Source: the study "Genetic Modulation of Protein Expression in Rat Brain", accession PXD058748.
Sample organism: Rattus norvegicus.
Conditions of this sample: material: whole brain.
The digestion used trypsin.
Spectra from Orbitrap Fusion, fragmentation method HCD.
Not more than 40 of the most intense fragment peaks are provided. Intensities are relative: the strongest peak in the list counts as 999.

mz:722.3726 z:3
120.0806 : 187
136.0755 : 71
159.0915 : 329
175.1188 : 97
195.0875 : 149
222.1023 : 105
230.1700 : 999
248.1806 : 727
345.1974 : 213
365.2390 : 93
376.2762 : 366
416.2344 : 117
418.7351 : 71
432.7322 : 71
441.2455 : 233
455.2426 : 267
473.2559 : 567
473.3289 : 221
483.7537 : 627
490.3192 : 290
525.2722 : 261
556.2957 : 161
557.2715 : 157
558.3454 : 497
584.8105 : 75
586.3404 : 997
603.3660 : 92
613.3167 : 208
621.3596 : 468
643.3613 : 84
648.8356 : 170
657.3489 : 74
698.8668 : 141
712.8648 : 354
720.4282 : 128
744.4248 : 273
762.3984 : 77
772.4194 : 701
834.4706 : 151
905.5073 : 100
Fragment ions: 376.2762 is y1 +K[+229.1629], 490.3192 is y2 +N, 621.3596 is y3 +M, 720.4282 is y4 +V, 834.4706 is y5 +N, 905.5073 is y6 +A, 345.1974 is b1 +[+229.1629]-D, 416.2344 is b2 +A, 473.2559 is b3 +G, 586.3404 is b4 +L, 772.4194 is b5 +W, 455.2426 is b6^2 +H, 483.7537 is b7^2 +G, 557.2715 is b8^2 +M[+15.9949], 558.3454 is a4, 744.4248 is a5, 195.0875 is int. HG, 120.0806 is Imm-F, 159.0915 is Imm-W, 230.1700 is whole tag
Ranking: {"[+229.1629]-DAGLWHGM[+15.9949]FANVMNK[+229.1629]": "high"}
PTMs: a TMT 6/10/11-plex tag on the N-terminus, oxidation on M8 and a TMT 6/10/11-plex tag on K15
Monoisotopic mass: 2164.0963 Da
Precursor error: -0.2 ppm
Intensity explained: 69%
Bond coverage: 14 of 14
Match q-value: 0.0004
Protein: Disco-interacting protein 2 homolog B (Dip2b, A0ABK0M0J6)
Species: Rattus norvegicus